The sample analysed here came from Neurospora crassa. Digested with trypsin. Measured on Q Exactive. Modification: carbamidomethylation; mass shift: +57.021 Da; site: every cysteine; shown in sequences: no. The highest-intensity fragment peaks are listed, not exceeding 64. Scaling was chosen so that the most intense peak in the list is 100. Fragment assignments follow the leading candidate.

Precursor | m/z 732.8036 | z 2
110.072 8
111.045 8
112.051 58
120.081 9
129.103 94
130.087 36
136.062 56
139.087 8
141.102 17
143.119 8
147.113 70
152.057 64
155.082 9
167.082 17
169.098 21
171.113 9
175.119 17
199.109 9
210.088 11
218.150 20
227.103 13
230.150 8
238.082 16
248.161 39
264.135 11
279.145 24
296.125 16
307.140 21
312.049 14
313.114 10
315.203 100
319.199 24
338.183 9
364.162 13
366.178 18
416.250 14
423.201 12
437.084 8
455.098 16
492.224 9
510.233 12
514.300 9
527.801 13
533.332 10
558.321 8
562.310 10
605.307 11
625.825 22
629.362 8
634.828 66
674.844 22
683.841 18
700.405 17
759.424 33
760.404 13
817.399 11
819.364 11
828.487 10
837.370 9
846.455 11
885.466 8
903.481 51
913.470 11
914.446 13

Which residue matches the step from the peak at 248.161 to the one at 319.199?
Difference 71.038, in line with alanine (A) (residue mass 71.037).

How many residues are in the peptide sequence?
Length: 13 residues.

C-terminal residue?
K (lysine).

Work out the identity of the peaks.
147.113 [y1], 248.161 [y2], 319.199 [y3], 533.332 [y5], 759.424 [y7], 846.455 [y8], 903.481 [y9], 129.103 [y1-18], 130.087 [y1-17], 230.150 [y2-18], 885.466 [y9-18]

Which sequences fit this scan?
(ac)-S(ph)S(ph)GKGSPETLATK
Conf.: confident

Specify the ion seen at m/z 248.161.
m/z 248.161: y2, the last 2 residues (TK), charge 1+.

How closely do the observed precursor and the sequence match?
The m/z should be 732.8046 in theory, so the error is -1.3 ppm.